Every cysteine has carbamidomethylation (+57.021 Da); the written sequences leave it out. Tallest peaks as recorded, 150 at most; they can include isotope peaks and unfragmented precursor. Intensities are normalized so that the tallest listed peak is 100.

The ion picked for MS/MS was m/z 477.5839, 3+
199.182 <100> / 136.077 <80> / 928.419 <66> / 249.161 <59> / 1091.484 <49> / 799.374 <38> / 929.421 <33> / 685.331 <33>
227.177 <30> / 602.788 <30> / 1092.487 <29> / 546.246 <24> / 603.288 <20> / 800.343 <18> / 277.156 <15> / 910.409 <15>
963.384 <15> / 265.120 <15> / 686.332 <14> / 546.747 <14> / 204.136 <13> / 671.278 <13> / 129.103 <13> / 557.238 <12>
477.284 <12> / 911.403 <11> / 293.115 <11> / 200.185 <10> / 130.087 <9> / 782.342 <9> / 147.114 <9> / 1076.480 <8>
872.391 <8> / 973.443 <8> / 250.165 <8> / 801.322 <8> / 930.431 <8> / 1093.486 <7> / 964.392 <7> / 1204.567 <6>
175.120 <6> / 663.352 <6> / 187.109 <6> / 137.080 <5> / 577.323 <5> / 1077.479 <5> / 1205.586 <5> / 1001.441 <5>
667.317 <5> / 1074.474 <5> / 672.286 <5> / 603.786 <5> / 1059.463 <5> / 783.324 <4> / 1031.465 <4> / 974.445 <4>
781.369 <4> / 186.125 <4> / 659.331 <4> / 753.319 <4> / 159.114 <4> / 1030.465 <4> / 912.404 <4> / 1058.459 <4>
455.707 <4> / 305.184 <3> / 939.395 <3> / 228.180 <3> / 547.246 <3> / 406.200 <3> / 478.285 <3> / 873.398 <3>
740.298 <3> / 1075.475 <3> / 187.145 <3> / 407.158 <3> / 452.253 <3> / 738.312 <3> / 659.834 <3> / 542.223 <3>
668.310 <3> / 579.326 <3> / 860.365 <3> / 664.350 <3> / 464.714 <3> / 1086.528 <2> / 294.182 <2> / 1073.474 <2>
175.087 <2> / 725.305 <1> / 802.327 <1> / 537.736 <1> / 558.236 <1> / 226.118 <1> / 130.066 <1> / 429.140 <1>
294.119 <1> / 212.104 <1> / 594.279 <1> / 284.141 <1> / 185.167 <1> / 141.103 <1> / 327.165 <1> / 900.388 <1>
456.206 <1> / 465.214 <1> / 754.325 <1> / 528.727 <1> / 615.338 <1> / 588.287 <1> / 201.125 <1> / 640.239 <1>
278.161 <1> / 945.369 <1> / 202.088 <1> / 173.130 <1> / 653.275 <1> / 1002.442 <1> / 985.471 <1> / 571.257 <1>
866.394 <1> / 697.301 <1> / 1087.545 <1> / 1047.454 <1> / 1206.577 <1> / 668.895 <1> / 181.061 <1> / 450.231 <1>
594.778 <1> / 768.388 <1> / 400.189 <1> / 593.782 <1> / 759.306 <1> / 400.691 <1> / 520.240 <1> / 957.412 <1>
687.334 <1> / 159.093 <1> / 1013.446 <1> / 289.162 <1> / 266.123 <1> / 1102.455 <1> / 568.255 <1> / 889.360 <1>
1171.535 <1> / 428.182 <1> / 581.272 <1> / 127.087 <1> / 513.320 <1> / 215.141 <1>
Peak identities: -
Best candidate: none found

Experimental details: The sample was sourced from Homo sapiens. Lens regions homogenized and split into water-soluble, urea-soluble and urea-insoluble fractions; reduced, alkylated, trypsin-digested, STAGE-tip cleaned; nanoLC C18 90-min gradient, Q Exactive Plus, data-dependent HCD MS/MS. Sample conditions: material: lens fiber cells; extract: urea-insoluble fraction. Enzymatic digestion was performed using trypsin. Fragmented by HCD.